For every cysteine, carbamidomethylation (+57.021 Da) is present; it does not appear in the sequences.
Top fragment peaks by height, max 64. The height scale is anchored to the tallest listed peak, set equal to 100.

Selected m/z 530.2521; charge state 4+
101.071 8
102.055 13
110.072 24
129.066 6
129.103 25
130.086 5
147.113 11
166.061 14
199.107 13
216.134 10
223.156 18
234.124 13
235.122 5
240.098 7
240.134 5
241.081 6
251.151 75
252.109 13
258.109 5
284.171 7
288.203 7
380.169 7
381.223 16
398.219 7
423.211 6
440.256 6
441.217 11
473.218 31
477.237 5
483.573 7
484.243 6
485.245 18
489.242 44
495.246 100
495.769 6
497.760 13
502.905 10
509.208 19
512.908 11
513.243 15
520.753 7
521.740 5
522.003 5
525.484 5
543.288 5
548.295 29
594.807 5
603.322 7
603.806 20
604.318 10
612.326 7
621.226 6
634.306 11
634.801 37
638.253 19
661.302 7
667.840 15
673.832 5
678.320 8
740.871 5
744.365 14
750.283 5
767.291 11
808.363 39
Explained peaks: 147.113 y1; 284.171 y2; 381.223 y3; 440.256 y7^2; 548.295 y9^2; 612.326 y10^2; 740.871 y12^2; 252.109 b2; 380.169 b3; 509.208 b4; 638.253 b5; 767.291 b6; 129.103 y1-H2O; 130.086 y1-NH3; 495.769 y8-H2O^2; 603.322 y10-H2O^2; 603.806 y10-NH3^2; 667.840 y11-NH3^2; 621.226 b5-NH3; 101.071 immonium Q; 102.055 immonium E; 110.072 immonium H
Candidate: NHQEEEQQSEEKLQPHK (prob. 99%)
Modified residues: none
Formula: C87H136N28O34
Calculated monoisotopic mass: 2116.9774 Da
Organism: Homo sapiens
Precursor neutral mass: 2116.979 Da
Stretches of unproven order: N1-H2, S9-E10, E11-Q14

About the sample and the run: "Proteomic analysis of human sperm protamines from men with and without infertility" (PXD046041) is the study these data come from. Source organism: Homo sapiens. Experimental condition: material: sperm; extract: acid-extracted protamines, gel bands of protamine 1 and 2. Cleavage enzyme: trypsin. Spectra from Orbitrap Fusion Lumos.